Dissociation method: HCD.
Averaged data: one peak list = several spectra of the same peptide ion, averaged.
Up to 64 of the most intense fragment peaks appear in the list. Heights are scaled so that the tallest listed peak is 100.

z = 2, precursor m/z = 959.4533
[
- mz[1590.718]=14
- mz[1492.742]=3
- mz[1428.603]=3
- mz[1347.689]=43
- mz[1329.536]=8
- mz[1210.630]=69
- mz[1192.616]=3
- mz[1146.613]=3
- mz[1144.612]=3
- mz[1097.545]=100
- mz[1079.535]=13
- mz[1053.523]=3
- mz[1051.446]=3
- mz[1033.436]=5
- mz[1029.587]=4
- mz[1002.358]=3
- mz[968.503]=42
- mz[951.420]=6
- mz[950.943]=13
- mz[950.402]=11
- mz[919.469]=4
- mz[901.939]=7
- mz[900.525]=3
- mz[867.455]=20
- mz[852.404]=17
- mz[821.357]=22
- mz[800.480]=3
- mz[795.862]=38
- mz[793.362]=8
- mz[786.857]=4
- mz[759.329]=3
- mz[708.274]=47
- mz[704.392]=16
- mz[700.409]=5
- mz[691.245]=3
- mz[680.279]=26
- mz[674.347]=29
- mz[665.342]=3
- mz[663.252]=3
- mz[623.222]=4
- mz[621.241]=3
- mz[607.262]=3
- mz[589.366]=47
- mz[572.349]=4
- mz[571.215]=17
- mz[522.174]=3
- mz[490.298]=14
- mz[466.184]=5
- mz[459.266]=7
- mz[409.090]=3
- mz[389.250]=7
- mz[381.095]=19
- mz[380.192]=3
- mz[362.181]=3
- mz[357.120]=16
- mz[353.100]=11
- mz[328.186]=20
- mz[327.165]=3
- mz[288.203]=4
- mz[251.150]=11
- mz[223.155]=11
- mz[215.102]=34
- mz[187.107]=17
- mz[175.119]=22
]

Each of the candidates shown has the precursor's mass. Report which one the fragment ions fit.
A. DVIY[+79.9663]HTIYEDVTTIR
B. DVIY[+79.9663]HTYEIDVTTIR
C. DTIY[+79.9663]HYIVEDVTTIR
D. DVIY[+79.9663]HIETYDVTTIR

Option D.

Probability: 99%
Ion assignments: 175.119 is y1 | 288.203 is y2 | 389.250 is y3 | 490.298 is y4 | 589.366 is y5 | 704.392 is y6 | 867.455 is y7 | 968.503 is y8 | 1097.545 is y9 | 1210.630 is y10 | 1347.689 is y11 | 674.347 is y11++ | 1590.718 is y12 | 795.862 is y12++ | 852.404 is y13++ | 901.939 is y14++ | 215.102 is b2 | 328.186 is b3 | 571.215 is b4 | 708.274 is b5 | 821.357 is b6 | 950.402 is b7 | 1051.446 is b8 | 1329.536 is b10 | 1428.603 is b11 | 1079.535 is y9-H2O | 1192.616 is y10-H2O | 665.342 is y11-H2O++ | 786.857 is y12-H2O++ | 1033.436 is b8-H2O | 187.107 is a2 | 680.279 is a5 | 793.362 is a6 | 950.943 is p-NH3++ | 223.155 is int(HI-CO) | 251.150 is int(HI) | 353.100 is int(Y[+79.9663]H-CO) | 357.120 is int(IY[+79.9663]) | 362.181 is int(HIE-H2O) | 380.192 is int(HIE) | 381.095 is int(Y[+79.9663]H) | 607.262 is int(IY[+79.9663]HI) | 623.222 is int(Y[+79.9663]HIE) | 951.420 is b7 isotope